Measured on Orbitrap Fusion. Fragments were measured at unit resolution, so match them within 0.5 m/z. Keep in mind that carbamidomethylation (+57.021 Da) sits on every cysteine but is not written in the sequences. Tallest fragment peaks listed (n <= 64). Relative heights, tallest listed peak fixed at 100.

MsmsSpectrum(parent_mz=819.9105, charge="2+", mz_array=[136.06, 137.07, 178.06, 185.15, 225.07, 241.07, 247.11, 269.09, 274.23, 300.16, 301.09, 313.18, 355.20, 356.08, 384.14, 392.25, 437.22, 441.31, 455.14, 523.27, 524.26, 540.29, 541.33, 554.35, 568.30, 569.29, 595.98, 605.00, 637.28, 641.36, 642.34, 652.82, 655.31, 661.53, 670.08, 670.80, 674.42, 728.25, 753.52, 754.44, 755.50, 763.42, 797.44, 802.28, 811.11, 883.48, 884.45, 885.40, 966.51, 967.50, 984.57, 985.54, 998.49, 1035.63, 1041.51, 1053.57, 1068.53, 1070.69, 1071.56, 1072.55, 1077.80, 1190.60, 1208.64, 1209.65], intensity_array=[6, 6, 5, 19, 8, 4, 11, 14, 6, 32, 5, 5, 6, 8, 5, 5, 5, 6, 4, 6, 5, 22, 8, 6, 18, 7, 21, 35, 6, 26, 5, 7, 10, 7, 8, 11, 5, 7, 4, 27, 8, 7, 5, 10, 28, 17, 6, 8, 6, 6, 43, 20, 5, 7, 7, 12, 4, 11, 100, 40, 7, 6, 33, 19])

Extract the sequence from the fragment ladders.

The precursor appears at m/z 819.9105 with charge 2+; its neutral mass is 1637.806 Da.

y ions in order from the C-terminus, measured from water plus a proton (19.018):
y2 313.18: +294.16 = tentatively F + F, or F + M(+15.99), or M + Y, or M(+15.99) + M(+15.99), order unknown
y3 441.31: +128.13 = K/Q
y4 554.35: +113.04 = L/I
y5 641.36: +87.01 = S
y6 754.44: +113.08 = L/I
y7 883.48: +129.04 = E
y8 984.57: +101.09 = T
y9 1071.56: +86.99 = S
y10 1208.64: +137.08 = H
From the last y ion to the intact peptide (MH+): 430.17 = an unassigned stretch

b series (read from the N-terminus; start 1.007, a proton):
b ion 300.16: +299.15 = tentatively L/I + W, order unknown
b ion 568.30: +268.14 = tentatively H + M, order unknown
b ion 655.31: +87.01 = S
b ion 885.40: +230.09 = tentatively D + D, or E + T, or M + V, order unknown
b ion 998.49: +113.09 = L/I

The complement of y 1208.64 lies 131.02 from b 300.16: M

Result: <gap 299.15>MHSTELSL(K/Q)<gap 294.16>, incomplete where a mass is shown. L = Leu or Ile.

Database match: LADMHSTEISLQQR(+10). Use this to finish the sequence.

- LAD: calculated 299.148, observed 299.15
- QR(+10): calculated 294.168, observed 294.16
Whole peptide: calculated 1637.807 Da, measured 1637.806.

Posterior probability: 99%
Assignments: {"y9": 1071.56, "y8": 984.57, "y9 M+1": 1072.55, "y10++": 605.00, "y10": 1208.64, "b3": 300.16, "precursor-H2O++": 811.11, "y6": 754.44, "y5": 641.36, "a5": 540.29, "y10-H2O++": 595.98, "y8 M+1": 985.54, "y1 or b2": 185.15, "y10 M+1": 1209.65, "b5": 568.30, "y7": 883.48, "y9-H2O": 1053.57, "y11++": 670.80, "b6": 655.31, "b8": 885.40, "y6 M+1": 755.50, "b5 M+1": 569.29, "y13++": 763.42, "y3": 441.31, "b6-H2O": 637.28, "y7 M+1": 884.45, "y8-NH3": 967.50, "y4": 554.35, "y8-H2O": 966.51, "y10-H2O": 1190.60, "b9": 998.49, "y5 M+1": 642.34, "y2": 313.18}